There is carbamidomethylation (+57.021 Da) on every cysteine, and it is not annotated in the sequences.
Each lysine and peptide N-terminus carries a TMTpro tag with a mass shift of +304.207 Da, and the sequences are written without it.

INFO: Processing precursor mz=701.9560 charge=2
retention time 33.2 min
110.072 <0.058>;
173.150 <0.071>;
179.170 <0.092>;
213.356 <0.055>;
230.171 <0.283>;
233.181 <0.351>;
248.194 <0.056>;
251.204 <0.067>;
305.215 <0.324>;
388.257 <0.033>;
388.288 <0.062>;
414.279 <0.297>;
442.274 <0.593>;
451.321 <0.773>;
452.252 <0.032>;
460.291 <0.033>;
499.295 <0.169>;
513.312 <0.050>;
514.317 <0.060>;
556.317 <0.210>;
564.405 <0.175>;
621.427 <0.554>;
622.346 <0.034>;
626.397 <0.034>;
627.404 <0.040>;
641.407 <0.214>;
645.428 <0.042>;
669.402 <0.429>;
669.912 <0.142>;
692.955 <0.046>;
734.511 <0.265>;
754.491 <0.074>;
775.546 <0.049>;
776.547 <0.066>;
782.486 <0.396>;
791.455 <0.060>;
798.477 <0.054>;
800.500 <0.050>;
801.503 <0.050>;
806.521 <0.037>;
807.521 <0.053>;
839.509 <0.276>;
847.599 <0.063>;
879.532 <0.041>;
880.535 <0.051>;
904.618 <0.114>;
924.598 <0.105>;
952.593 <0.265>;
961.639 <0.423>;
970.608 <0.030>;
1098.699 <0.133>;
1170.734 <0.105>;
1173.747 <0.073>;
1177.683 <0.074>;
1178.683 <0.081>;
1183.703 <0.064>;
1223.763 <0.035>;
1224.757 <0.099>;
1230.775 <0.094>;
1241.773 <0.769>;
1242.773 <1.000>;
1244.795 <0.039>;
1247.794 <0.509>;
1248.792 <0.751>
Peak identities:
| m/z | ion |
|---|---|
| 451.321 | y1 +K |
| 564.405 | y2 +I |
| 621.427 | y3 +G |
| 734.511 | y4 +L |
| 847.599 | y5 +L |
| 904.618 | y6 +G |
| 961.639 | y7 +G |
| 442.274 | b1 +H |
| 499.295 | b2 +G |
| 556.317 | b3 +G |
| 669.402 | b4 +L |
| 782.486 | b5 +L |
| 839.509 | b6 +G |
| 952.593 | b7 +I |
| 414.279 | a1 |
| 641.407 | a4 |
| 754.491 | a5 |
| 924.598 | a7 |
| 692.955 | parent-H2O^2 |
| 110.072 | imm(H) |
| 305.215 | whole tag |
Leading candidate: HGGLLGIK
Confidence: firm, 99%
Modified residues: only the fixed ones
Molecular formula: C52[13C]14H113N13[15N]4O15
Monoisotopic mass: 1401.8953 Da
Intensity explained: 50%
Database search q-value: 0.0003

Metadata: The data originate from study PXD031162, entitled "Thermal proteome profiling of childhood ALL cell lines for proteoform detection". Organism(s): Homo sapiens. Experimental condition: material: cells; health: childhood B cell precursor acute lymphoblastic leukemia; extract: soluble protein after heat treatment; fraction: 57. Proteolysis: trypsin. MS instrument: Q Exactive HF | fragmentation: HCD.